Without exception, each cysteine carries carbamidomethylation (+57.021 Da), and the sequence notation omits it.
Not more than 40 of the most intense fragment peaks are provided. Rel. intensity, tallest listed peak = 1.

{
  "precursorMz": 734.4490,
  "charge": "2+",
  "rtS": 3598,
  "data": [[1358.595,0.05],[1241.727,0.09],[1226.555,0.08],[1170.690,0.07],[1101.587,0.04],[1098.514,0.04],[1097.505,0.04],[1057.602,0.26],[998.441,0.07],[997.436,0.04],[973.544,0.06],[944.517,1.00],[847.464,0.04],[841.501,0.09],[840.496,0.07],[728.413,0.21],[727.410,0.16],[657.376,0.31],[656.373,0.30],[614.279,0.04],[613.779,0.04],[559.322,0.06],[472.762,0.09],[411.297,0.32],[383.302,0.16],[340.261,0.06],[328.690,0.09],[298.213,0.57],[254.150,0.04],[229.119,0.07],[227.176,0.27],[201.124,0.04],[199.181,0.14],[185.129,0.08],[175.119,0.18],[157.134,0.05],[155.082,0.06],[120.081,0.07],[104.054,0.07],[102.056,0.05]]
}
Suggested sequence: ILAILPTAALQTSR, probability 0.90
Chemical formula: C66H118N18O19
Calculated mass: 1466.8821 Da
Share of listed intensity explained: 64%
Cleavages seen: 6 of 13
Protein's organism: Photorhabdus laumondii
Order not fixed by the main ion series: T7-S13
Peaks accounted for: int LA-CO 157.13, y1+ 175.12, int LA 185.13, a2+ 199.18, b2+ 227.18, b3+ 298.21, a4+ 383.30, b4+ 411.30, y9++ 472.76, y7-H2O+ 728.41, y8+ 847.46, y9+ 944.52, y10+ 1057.60, y11+ 1170.69, y12+ 1241.73

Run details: The sample originates from Photorhabdus laumondii. The peptides result from digestion with trypsin. Instrument used: Q Exactive.